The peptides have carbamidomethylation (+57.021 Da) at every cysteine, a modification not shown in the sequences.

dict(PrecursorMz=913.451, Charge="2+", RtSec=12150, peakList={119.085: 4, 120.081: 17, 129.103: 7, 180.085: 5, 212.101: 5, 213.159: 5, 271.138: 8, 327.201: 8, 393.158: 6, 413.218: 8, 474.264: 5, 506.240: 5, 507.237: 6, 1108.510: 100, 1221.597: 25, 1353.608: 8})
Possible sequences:
1. VLNFMLPEFLDCTAR | almost certain, 99%
Explained intensity: 80%
Cleavages seen: 7 of 14
Precursor neutral mass: 1824.887 Da
Residues the ladder does not order: V1-L2, E8-D11, C12-R15
Marked peaks: immonium F 120.081, b2 213.159, b3 327.201, NFM internal 393.158, b4 474.264, y8²⁺ 506.240, y4 507.237, y9 1108.510, y10 1221.597

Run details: The digest was prepared with trypsin. The mass spectrometer used for acquisition was Q Exactive.